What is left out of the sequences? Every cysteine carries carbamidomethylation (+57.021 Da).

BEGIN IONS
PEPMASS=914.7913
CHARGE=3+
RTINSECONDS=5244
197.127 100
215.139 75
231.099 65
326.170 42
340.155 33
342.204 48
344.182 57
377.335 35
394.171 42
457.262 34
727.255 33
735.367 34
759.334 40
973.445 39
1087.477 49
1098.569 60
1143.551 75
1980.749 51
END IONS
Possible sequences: {"LTELLDLTEEETEKYISELVCSK": "fairly confident"}
Chemical formula: C119H196N26O45S | Calculated mass: 2741.3569 Da | Intensity explained: 69% | Bonds covered: 6 of 22 | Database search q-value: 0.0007 | Protein match: PCI domain-containing protein (ASPBRDRAFT_114670, A0A1L9V2S8) | Location: 401-423 | Species: Aspergillus brasiliensis | Measured neutral mass: 2741.352 Da
Matched peaks:
b2-H2O: 197.127
b2: 215.139
TE internal: 231.099
b3-H2O: 326.170
LLD internal: 342.204
b3: 344.182
y3: 394.171
b4: 457.262
y6: 735.367
y9: 1098.569
y19++: 1143.551

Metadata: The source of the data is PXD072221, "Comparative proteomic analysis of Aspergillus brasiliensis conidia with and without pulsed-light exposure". Sampled organism(s): Aspergillus brasiliensis CBS 101740. Proteins briefly migrated in SDS-PAGE, excised as a single band, cysteines alkylated, trypsin digested; label-free LC-MS/MS on a Q Exactive HF. Conditions of this sample: strain: CBS 101740; material: conidia; treatment: pulsed light; dose: 1.24 J/cm2. The peptides come from proteins digested with trypsin. The measurements were made on Q Exactive HF.